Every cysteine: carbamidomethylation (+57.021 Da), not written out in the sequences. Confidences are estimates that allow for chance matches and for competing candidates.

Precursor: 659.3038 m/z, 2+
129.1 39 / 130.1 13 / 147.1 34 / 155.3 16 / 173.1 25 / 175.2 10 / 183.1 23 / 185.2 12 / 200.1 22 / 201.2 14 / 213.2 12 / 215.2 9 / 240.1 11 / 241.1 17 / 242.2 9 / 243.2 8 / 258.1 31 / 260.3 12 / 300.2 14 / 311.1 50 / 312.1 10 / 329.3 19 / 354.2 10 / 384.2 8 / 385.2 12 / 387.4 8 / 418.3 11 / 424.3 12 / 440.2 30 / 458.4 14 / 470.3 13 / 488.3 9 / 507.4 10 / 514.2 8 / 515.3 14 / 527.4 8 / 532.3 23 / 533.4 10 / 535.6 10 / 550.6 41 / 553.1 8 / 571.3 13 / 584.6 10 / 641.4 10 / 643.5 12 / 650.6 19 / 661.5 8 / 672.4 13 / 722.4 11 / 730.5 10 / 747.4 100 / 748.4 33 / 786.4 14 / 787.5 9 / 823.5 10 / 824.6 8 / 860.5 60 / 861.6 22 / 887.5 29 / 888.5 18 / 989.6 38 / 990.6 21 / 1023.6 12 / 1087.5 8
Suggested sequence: ETSLTNTM(ox)GGYK (0.99)
Error: +0.9 ppm | Matched intensity: 36% | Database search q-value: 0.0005 | Protein: Death-associated protein kinase 1 (DAPK1, P53355) | Location: 1265-1276 | Order not fixed by the main ion series: E1-T2, S3-L4, G9-Y11
Matched peaks:
- 129.1: y1-H2O
- 147.1: y1
- 213.2: b2-H2O
- 300.2: b3-H2O
- 424.3: y4
- 514.2: b5-H2O
- 532.3: b5
- 533.4: b5+i
- 553.1: y5-H2O
- 571.3: y5
- 650.6: prec-H2O^2
- 672.4: y6
- 730.5: b7-NH3
- 747.4: b7
- 748.4: b7+i
- 786.4: y7
- 887.5: y8
- 888.5: y8+i
- 1087.5: y10

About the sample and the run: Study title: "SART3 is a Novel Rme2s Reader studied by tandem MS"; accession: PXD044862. This one is from Homo sapiens. Sample details: strain: HEK293T; material: cells; extract: GFP-Trap immunoprecipitation. Digestion was done with trypsin. Which instrument and fragmentation? Orbitrap Fusion and HCD. Fragments were measured at unit resolution, so match them within 0.5 m/z.